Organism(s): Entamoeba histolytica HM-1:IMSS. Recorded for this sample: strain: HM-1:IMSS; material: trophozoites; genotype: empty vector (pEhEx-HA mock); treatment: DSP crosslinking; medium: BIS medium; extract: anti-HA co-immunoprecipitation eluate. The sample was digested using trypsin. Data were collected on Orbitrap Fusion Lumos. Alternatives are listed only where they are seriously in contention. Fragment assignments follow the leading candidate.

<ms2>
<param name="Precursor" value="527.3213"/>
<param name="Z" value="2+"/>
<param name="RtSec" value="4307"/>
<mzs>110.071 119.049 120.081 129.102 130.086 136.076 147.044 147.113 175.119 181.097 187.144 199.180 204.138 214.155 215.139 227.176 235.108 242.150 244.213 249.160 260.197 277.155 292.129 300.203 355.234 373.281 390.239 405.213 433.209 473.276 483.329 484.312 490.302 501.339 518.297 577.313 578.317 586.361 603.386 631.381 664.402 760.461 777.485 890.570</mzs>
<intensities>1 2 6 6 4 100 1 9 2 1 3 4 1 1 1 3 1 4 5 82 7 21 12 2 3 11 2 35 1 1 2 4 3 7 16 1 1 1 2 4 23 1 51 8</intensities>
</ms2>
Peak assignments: y1 +K = 147.113, y2 +L = 260.197, y3 +L = 373.281, y4 +Q = 501.339, y5 +Y = 664.402, y6 +I = 777.485, y7 +I = 890.570, b2 +YI = 277.155, b3 +I = 390.239, y1-H2O = 129.102, y1-NH3 = 130.086, y4-H2O = 483.329, y4-NH3 = 484.312, y6-NH3 = 760.461, a2 = 249.160, internal II-CO = 199.180, internal QL-CO = 214.155, internal II = 227.176, internal QL = 242.150, internal YQ = 292.129, internal QLL = 355.234, internal IYQ = 405.213, internal IIYQ = 518.297, immonium Y = 136.076
Rank 1: YIIYQLLK - confident
PTMs: none
Error: +1.0 ppm
Bonds covered: 7 of 7
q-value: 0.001
Measured neutral mass: 1052.628 Da
Residues whose order the peaks leave open: none